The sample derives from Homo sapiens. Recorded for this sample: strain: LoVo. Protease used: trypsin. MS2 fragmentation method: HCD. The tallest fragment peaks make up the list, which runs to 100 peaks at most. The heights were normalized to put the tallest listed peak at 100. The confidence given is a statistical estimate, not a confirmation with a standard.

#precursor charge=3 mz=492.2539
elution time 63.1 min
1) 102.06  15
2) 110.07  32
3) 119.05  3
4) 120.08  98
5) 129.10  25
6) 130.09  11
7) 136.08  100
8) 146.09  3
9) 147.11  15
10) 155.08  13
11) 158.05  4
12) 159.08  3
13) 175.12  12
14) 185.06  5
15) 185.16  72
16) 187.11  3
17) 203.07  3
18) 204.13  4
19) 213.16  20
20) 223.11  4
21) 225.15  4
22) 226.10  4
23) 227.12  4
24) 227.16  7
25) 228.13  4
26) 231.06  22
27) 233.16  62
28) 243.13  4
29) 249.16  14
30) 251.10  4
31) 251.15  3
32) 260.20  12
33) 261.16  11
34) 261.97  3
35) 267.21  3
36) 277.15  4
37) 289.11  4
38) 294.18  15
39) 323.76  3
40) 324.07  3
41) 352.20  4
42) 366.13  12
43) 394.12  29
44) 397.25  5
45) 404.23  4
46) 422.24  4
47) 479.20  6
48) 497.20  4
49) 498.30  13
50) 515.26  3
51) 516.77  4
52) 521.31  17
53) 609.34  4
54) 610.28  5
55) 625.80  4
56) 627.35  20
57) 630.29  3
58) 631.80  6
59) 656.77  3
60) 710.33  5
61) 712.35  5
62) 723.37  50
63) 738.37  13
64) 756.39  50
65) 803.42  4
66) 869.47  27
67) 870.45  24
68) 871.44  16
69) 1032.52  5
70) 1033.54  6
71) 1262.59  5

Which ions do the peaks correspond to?
* 147.11 = y1
* 260.20 = y2
* 397.25 = y3
* 498.30 = y4
* 627.35 = y5
* 756.39 = y6
* 869.47 = y7
* 516.77 = y8++
* 1262.59 = y10
* 631.80 = y10++
* 213.16 = b2
* 129.10 = y1-H2O
* 130.09 = y1-NH3
* 609.34 = y5-H2O
* 738.37 = y6-H2O
* 185.16 = a2
* 203.07 = int. N[Deamidated]D-CO
* 231.06 = int. N[Deamidated]D
* 243.13 = int. LE
* 249.16 = int. YL-CO
* 251.15 = int. HL
* 277.15 = int. YL
* 352.20 = int. THL
* 394.12 = int. N[Deamidated]DY
* 497.20 = int. EETH
* 102.06 = Imm-E
* 110.07 = Imm-H
* 136.08 = Imm-Y

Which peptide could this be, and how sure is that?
{"VLN[Deamidated]DYLEETHLK": "99%"}

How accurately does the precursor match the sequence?
Error +3.2 ppm vs. calculated m/z 492.2523.

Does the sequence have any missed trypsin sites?
None.

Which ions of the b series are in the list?
b2.